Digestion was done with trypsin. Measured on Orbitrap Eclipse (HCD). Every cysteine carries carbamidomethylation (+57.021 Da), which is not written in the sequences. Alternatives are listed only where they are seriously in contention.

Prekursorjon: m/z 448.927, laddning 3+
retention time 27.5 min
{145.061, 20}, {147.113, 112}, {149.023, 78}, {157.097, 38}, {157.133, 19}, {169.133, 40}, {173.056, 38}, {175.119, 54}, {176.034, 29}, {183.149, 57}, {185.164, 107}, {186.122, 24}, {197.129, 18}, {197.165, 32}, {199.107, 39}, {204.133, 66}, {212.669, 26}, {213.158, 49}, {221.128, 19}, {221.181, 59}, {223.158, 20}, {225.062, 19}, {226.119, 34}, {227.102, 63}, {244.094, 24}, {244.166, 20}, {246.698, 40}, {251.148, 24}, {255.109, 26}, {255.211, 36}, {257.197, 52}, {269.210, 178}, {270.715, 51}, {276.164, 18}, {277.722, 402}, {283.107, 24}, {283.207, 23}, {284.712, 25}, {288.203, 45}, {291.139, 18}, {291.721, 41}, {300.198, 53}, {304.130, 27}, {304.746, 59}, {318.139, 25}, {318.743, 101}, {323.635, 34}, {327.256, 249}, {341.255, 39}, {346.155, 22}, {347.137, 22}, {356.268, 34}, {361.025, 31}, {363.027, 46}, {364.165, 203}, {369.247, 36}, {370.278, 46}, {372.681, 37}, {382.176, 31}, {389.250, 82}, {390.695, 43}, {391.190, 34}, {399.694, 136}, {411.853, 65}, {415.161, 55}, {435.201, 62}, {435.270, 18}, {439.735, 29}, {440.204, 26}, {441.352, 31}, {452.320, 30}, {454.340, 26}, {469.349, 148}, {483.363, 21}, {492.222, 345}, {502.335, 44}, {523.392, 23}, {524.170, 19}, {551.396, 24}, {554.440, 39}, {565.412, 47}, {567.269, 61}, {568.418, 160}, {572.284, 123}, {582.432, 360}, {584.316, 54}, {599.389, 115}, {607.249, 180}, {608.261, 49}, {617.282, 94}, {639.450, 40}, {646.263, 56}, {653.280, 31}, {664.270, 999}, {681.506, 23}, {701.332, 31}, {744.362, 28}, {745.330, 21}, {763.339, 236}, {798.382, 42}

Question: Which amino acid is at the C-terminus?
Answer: K, that is, lysine.

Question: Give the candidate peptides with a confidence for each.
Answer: KKLVIVGDGACGK (almost certain)

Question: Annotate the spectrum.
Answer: 145.061 (int GD-CO); 147.113 (y1); 157.097 (int VG); 173.056 (int GD); 185.164 (int LV-CO); 186.122 (y2-H2O); 204.133 (y2); 213.158 (int LV); 244.094 (int DGA); 257.197 (b2); 283.207 (b5-NH3(2+)); 291.721 (b5(2+)); 304.130 (y6(2+)); 323.635 (y7-H2O(2+)); 341.255 (b6(2+)); 346.155 (y3-H2O); 347.137 (y3-NH3); 364.165 (y3); 369.247 (int VIVG); 370.278 (b3); 382.176 (y8(2+)); 435.201 (y4); 441.352 (a4); 452.320 (b4-NH3); 454.340 (int KLVI); 469.349 (b4); 492.222 (y5); 554.440 (a5); 565.412 (b5-NH3); 582.432 (b5); 607.249 (y6); 646.263 (y7-H2O); 664.270 (y7); 681.506 (b6); 745.330 (y8-H2O); 763.339 (y8)

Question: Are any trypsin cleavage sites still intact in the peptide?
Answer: 2, located after K1 and K2.

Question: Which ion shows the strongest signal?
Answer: The annotation at m/z 664.270 is y7, which stands for the last 7 residues (GDGACGK), charge 1+.

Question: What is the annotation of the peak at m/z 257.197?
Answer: m/z 257.197 is b2: the first 2 residues (KK), charge 1+.